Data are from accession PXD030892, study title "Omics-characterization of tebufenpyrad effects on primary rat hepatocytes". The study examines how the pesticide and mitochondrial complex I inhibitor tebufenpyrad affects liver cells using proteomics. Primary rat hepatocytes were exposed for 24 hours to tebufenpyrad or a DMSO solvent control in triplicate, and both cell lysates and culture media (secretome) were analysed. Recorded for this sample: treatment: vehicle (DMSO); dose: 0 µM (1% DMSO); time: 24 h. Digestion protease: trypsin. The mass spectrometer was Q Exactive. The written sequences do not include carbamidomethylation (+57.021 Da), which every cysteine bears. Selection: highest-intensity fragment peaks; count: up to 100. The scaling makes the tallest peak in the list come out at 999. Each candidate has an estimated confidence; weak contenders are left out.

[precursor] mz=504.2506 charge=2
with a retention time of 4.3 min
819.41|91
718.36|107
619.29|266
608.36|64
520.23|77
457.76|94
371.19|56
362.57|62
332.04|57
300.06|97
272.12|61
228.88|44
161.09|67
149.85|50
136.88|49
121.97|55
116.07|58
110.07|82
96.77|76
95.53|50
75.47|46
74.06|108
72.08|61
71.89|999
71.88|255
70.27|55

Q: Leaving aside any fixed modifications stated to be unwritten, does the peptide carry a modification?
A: No modification to report.

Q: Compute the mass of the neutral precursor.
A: Result 1006.487 Da; calc: (m/z − 1.00728) × 2.

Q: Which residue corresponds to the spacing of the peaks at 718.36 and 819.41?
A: The distance between the peaks is 101.05, which fits the residue mass of threonine (T), 101.05.

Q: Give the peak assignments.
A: 520.23: y4 | 619.29: y5 | 718.36: y6 | 819.41: y7 | 272.12: b3-H2O | 371.19: b4-H2O | 74.06: a1 | 161.09: a2 | 72.08: immonium V

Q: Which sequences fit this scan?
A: TSTVVCGQR (prob. 99%)